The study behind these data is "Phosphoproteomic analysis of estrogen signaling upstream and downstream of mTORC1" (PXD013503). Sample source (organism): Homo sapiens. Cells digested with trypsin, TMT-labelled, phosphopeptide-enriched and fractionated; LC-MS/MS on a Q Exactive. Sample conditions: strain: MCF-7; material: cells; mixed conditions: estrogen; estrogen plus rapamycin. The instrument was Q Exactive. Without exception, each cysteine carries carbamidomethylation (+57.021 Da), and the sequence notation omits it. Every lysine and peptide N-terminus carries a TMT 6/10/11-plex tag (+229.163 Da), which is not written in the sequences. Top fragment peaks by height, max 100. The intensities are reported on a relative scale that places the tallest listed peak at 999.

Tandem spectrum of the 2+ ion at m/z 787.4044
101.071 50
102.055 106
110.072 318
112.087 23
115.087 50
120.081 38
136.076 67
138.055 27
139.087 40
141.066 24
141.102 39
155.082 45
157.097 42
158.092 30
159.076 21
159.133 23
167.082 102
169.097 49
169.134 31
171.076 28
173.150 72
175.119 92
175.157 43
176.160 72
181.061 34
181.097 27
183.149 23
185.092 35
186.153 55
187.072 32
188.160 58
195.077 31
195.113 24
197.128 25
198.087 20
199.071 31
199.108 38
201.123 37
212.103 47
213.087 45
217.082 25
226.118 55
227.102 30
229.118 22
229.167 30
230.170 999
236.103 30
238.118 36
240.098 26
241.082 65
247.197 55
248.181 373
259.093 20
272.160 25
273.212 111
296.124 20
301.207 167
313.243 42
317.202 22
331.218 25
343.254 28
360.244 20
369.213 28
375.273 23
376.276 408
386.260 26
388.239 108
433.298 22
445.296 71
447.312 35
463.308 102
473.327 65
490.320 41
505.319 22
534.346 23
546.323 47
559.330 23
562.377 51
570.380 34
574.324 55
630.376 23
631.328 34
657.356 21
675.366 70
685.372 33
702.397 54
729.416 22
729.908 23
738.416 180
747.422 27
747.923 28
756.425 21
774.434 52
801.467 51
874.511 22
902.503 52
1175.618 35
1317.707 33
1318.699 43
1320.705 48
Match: ASWTVQES(ph)K
How sure: 99%
Chemical formula: C61[13C]8H111N14[15N]2O23P; Theoretical neutral mass: 1572.7955 Da; Intensity explained: 42%; Bonds covered: 6 of 8; Source protein: E3 ubiquitin-protein ligase RNF213 (RNF213, Q63HN8); Protein's organism: Homo sapiens; Residues whose order the peaks leave open: Q6-S8
Ion assignments:
376.28 → y1
301.21 → b1
388.24 → b2
574.32 → b3
675.37 → b4
774.43 → b5
445.30 → y2-H3PO4
702.40 → y4-H3PO4
801.47 → y5-H3PO4
1175.62 → y8-H3PO4
657.36 → b4-H2O
756.43 → b5-H2O
273.21 → a1
360.24 → a2
546.32 → a3
738.42 → prec-H3PO4²⁺
101.07 → Imm-Q
102.06 → Imm-E
230.17 → whole tag